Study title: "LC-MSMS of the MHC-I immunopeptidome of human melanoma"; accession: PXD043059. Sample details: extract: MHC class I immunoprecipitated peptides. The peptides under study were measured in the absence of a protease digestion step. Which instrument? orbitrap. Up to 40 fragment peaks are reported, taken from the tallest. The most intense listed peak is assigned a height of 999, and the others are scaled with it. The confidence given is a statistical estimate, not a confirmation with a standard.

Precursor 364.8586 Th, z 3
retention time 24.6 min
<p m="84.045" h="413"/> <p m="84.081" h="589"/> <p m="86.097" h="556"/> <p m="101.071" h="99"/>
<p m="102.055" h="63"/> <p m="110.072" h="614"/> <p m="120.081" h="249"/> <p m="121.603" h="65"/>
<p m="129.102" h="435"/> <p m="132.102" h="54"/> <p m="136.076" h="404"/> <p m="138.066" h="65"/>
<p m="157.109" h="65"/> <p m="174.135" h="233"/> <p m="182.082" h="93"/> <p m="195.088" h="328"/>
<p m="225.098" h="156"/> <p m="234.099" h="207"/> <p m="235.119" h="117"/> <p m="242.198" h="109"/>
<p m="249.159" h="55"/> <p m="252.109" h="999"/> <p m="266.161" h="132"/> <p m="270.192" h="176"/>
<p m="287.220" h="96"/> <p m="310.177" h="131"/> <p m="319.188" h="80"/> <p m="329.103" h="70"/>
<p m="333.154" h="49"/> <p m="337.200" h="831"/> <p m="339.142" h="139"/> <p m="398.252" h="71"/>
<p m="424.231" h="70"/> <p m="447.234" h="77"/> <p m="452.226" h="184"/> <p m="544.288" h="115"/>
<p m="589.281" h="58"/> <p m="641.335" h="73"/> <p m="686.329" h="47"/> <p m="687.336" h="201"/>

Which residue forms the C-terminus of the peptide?
Tyrosine, Y.

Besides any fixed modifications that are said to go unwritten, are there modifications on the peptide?
No modifications to list.

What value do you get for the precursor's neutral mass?
1091.554 Da, from (m/z − 1.00728) × 3.

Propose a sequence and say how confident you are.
{"SHGGIPPHKY": "confident"}

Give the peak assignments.
182.08: y1
310.18: y2
447.23: y3
544.29: y4
641.34: y5
225.10: b2
339.14: b4
452.23: b5
424.23: a5
252.11: internal HGG
84.08: immonium K-NH3
86.10: immonium L/I
110.07: immonium H
136.08: immonium Y

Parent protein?
Ubiquitin carboxyl-terminal hydrolase 20 (USP20, Q9Y2K6), residues 737 to 746.

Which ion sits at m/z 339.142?
m/z 339.142 corresponds to b4, i.e. the first 4 residues (SHGG), charge 1+.

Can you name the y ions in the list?
y1, y2, y3, y4 and y5.

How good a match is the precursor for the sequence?
The calculated m/z is 364.8577, so the error is +2.5 ppm.